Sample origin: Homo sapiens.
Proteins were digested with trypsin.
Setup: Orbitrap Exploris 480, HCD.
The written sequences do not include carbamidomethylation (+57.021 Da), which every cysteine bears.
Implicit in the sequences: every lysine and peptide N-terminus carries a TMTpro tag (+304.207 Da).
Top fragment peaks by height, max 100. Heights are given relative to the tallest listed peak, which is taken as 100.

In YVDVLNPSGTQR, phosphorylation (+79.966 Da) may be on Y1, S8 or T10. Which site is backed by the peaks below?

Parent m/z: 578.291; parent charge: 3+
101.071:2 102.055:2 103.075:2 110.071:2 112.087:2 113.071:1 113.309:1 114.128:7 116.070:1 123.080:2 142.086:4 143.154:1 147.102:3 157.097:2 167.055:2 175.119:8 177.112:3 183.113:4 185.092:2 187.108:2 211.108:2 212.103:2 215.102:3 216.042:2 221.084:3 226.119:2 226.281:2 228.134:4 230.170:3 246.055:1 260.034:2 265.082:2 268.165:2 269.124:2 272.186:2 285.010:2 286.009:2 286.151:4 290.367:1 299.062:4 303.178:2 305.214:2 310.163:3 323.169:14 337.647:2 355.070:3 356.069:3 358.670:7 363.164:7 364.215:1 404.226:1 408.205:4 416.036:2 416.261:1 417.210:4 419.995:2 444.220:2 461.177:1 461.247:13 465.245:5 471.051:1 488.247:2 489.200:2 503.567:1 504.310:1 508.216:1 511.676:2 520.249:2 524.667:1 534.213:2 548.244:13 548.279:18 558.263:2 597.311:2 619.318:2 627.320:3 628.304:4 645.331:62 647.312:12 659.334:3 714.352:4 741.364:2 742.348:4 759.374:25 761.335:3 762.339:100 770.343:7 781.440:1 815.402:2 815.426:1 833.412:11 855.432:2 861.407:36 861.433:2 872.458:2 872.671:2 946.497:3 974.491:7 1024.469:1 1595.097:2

So it is Y1: Y(+79.97)VDVLNPSGTQR. Ion(s) y6 at 645.331, b3 at 762.339 and b4 at 861.407: match for Y1, no match for S8. Modification at Y1 explains y6 at 645.331, b3 at 762.339 and b4 at 861.407; modification at T10 does not.

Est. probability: 0.99
Explained peaks: 101.071 immonium Q, 112.087 immonium R-NH3, 157.097 int(PS-CO), 175.119 y1, 185.092 int(PS), 187.108 int(VD-CO), 212.103 int(NP), 215.102 int(VD), 216.042 immonium Y(ph), 228.134 int(LN), 286.151 y2-NH3, 303.178 y2, 305.214 tag ion, 323.169 y6++, 404.226 y3, 444.220 y4-NH3, 461.247 y4, 520.249 a1, 548.244 b1, 548.279 y5, 619.318 a2, 627.320 y6-H2O, 628.304 y6-NH3, 645.331 y6, 647.312 b2, 741.364 y7-H2O, 742.348 y7-NH3, 759.374 y7, 762.339 b3, 833.412 a4, 855.432 y8-NH3, 861.407 b4, 872.458 y8, 946.497 a5, 974.491 b5